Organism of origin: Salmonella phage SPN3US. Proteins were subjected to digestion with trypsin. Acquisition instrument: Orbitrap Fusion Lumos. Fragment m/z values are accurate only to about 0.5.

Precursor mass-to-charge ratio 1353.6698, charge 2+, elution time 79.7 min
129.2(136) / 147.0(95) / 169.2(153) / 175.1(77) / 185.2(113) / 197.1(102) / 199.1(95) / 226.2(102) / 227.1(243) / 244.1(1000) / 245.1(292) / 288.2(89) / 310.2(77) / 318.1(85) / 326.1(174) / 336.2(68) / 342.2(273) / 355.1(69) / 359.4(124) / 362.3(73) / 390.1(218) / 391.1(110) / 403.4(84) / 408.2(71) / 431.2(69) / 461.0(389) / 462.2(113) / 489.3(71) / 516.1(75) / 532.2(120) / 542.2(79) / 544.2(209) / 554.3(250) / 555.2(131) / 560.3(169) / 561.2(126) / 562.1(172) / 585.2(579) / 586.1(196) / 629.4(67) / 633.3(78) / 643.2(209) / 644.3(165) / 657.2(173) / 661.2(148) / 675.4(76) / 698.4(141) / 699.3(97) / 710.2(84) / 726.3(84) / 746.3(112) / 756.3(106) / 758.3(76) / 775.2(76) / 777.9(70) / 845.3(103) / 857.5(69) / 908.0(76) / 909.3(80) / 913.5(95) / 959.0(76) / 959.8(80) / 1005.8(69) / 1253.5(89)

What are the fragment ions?
y1 +K = 147.0, y2 +P = 244.1, y5 +PED = 585.2, y6 +L = 698.4, y7 +F = 845.3, b2 +VP = 197.1, b3 +E = 326.1, b4 +Y = 489.3, b5 +A = 560.3, b6 +T = 661.2, y2-H2O = 226.2, y2-NH3 = 227.1, y3-NH3 = 342.2, b5-H2O = 542.2, b6-H2O = 643.2, b7-H2O = 756.3, b8-H2O = 857.5, a2 = 169.2, a5 = 532.2, a6 = 633.3, a7 = 746.3, y5 13C = 586.1

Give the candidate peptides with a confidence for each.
{"VPEYATITTYASQEHGLFLPEDPK": 0.99}

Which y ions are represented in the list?
y1, y2, y5, y6 and y7.

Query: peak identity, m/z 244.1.
At m/z 244.1 the ion is y2, which denotes the last 2 residues (PK), charge 1+.

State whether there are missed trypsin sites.
No missed sites.